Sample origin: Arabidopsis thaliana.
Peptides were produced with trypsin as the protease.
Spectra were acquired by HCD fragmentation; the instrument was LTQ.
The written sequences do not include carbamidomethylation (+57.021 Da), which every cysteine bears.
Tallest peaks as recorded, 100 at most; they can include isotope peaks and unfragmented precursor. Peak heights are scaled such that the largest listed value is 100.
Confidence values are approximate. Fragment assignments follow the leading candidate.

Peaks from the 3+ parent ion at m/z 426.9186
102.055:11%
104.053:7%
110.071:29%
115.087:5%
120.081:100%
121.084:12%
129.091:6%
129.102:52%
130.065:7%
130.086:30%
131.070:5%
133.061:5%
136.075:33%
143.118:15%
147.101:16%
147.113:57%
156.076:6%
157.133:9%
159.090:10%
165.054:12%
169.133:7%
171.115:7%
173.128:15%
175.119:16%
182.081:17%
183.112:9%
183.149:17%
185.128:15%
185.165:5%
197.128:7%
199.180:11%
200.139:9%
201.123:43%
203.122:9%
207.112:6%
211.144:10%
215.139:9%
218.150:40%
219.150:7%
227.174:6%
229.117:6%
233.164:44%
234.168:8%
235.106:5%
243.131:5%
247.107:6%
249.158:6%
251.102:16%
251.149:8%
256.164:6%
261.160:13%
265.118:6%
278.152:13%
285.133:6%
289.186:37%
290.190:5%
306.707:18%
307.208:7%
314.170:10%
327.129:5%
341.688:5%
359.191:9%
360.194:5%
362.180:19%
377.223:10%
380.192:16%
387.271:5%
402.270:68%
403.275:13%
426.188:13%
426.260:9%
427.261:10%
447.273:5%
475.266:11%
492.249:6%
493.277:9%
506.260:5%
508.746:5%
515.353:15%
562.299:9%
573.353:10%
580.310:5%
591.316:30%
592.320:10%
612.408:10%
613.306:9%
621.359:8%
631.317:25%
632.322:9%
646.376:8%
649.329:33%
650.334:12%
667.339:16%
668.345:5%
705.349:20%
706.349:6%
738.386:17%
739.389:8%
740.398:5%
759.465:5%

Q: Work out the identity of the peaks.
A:
402.270 → y4
147.113 → y1
129.102 → y1-18
201.123 → y2-17
218.150 → y2
289.186 → y3
649.329 → b6-18
130.086 → y1-17
110.071 → imm(H)
362.180 → b3-18
306.707 → y6^2
380.192 → b3
667.339 → b6
515.353 → y5
403.275 → y4 M+1
650.334 → b6-18 M+1
102.055 → a1
475.266 → b4-18
612.408 → y6
215.139 → a2
493.277 → b4
200.139 → y2-18
562.299 → b5-18
307.208 → y6^2 M+1
256.164 → internal-LAA
580.310 → b5
668.345 → b6 M+1
290.190 → y3 M+1
243.131 → b2

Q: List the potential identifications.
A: ELHISSPILAAK
Probability: 0.99

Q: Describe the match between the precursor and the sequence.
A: Calculated m/z 426.9187 implies an error of -0.3 ppm.

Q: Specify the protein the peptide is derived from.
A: BTB/POZ domain-containing protein POB1 (POB1, Q9FPW6), residues 155 to 166; it is shared, with other genes numbering 2.